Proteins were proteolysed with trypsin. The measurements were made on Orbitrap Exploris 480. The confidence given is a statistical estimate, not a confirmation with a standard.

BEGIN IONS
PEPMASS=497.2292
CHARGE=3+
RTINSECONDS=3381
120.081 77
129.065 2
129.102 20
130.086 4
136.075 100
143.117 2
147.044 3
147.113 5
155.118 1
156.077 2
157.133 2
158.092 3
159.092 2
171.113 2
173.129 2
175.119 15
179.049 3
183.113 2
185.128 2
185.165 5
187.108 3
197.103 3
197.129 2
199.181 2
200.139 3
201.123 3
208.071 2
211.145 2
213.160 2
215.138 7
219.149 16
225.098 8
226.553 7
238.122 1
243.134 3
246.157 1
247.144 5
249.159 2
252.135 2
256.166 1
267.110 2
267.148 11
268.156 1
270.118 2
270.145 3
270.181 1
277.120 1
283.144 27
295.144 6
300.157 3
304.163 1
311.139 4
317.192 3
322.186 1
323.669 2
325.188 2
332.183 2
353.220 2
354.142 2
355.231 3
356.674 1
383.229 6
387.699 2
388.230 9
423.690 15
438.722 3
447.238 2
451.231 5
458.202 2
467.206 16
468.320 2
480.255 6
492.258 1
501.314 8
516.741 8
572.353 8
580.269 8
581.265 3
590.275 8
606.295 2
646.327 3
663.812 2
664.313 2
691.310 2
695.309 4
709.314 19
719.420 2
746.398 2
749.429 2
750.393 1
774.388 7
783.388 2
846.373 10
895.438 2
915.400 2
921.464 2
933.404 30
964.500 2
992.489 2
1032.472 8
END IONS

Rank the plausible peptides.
{"YFFVSHEEFER": 0.99}

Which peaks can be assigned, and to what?
120.081 [F immonium]; 136.075 [Y immonium]; 158.092 [y1-NH3]; 175.119 [y1]; 187.108 [internal VS]; 197.103 [internal SH-CO]; 219.149 [internal FV-CO]; 225.098 [internal SH]; 247.144 [internal FV]; 267.110 [internal HE]; 267.148 [internal FF-CO]; 277.120 [internal EF]; 283.144 [a2]; 295.144 [internal FF]; 304.163 [y2]; 311.139 [b2]; 354.142 [internal SHE]; 423.690 [y6^2+]; 451.231 [y3]; 458.202 [b3]; 467.206 [y7^2+]; 516.741 [y8^2+]; 580.269 [y4]; 581.265 [y9-H2O^2+]; 590.275 [y9^2+]; 663.812 [y10^2+]; 664.313 [y10^2+ M+1]; 691.310 [y5-H2O]; 709.314 [y5]; 846.373 [y6]; 915.400 [y7-H2O]; 933.404 [y7]; 1032.472 [y8]